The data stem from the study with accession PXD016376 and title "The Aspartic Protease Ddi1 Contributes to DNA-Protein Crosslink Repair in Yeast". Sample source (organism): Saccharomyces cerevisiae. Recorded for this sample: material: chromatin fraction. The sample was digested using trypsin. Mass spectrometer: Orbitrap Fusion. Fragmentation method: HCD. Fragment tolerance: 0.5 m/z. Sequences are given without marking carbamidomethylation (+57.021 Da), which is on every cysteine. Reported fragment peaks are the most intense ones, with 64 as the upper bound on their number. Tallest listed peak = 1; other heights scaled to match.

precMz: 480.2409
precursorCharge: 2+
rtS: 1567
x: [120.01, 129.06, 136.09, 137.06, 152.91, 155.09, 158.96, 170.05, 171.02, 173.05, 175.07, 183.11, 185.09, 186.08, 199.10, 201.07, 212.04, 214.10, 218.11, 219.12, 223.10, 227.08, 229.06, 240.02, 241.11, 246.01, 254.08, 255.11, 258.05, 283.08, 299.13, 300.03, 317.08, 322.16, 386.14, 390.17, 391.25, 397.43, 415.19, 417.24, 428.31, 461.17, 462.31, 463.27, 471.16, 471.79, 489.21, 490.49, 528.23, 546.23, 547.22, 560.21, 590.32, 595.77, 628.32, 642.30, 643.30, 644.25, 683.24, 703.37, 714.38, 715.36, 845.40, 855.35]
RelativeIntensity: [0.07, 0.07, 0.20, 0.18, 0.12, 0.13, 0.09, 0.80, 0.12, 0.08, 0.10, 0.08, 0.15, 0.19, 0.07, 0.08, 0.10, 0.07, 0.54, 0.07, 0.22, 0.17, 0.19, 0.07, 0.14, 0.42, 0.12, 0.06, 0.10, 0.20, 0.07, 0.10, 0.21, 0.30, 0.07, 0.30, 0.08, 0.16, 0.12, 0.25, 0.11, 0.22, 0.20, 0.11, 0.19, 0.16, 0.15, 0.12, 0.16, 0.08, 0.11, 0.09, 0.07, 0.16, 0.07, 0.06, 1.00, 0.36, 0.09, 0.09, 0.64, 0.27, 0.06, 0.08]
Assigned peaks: 155.09 -> y1, 254.08 -> y2, 417.24 -> y3, 546.23 -> y4, 643.30 -> y5, 322.16 -> y5²⁺, 714.38 -> y6, 845.40 -> y7, 246.01 -> b2, 317.08 -> b3, 528.23 -> y4-H2O, 229.06 -> b2-NH3, 299.13 -> b3-H2O, 300.03 -> b3-NH3, 218.11 -> a2, 386.14 -> a4, 471.16 -> precursor-H2O²⁺, 136.09 -> imm(Y), 644.25 -> y5 iso1, 715.36 -> y6 iso1
Call: NMAPEYVK[+8.0142], probability 0.99
Precursor mass error: -0.1 ppm
Protein match: Protein disulfide-isomerase (PDI1, P17967)
Precursor neutral mass: 958.467 Da